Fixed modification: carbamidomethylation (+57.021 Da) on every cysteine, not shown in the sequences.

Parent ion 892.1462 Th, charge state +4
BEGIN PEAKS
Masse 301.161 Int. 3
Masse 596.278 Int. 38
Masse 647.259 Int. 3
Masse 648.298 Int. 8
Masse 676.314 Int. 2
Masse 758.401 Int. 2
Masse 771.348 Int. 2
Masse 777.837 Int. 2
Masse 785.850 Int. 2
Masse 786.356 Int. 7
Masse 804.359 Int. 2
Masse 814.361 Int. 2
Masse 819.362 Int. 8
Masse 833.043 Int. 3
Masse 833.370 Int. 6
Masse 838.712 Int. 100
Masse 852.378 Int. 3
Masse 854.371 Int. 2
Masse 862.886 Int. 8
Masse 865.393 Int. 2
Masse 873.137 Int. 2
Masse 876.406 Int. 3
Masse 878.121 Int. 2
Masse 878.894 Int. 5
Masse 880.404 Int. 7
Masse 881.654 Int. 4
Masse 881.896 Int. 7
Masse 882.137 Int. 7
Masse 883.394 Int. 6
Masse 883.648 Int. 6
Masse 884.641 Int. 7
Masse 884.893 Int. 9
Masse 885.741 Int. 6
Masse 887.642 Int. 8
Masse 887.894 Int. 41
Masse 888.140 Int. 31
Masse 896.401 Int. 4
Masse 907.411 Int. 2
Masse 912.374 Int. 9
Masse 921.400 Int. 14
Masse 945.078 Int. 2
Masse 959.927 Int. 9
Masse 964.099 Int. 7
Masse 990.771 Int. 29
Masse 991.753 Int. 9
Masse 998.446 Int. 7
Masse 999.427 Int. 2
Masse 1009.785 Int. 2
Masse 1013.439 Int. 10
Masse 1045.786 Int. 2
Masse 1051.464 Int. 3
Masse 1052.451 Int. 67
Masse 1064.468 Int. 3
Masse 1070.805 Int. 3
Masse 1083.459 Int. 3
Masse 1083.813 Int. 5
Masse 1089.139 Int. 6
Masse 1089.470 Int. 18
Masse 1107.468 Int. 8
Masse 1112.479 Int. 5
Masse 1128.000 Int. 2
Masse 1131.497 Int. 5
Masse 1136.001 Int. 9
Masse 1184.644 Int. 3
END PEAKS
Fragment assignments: y6 = 596.278, y10 = 912.374, y16++ = 785.850, y17++ +G = 814.361, y18++ +P = 862.886, y25++ = 1136.001, y27+++ +SR = 838.712, y30+++ +FGD = 945.078, y31+++ +G = 964.099, y35+++ = 1089.139, b3 +SGR = 301.161, b7 = 676.314, b9 +GF = 880.404, b11 +GD = 1052.451, b13++ +SR = 648.298, b18++ = 819.362, b20++ +FG = 921.400, b22++ +PG = 998.446, b27+++ = 833.370, b32+++ = 990.771, b33+++ +G = 1009.785, y11-NH3 = 1051.464, y18-NH3++ = 854.371, y21-NH3++ = 1013.439, prec-H2O++++ = 887.642, prec-NH3++++ = 887.894, prec-NH3++++ M+1 = 888.140, y35+++ M+1 = 1089.470
Call: SGRGGNFGFGDSRGGGGNFGPGPGSNFRGGSDGYGSGR
Confidence in the match: 90%
PTMs: none | Molecular formula: C148H213N53O52 | Theoretical neutral mass: 3564.5652 Da | Matched intensity: 74% | Bond coverage: 14 of 37 | Protein's organism: Homo sapiens | Order not shown by the fragments: S1-R3, G4-F7, G10-D11, S12-R13, G14-N18, F19-G20, P23-F27, G29-D32, Y34-R38

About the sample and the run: Sample source (organism): Homo sapiens. Cleaved with trypsin. Fragmentation was carried out by HCD.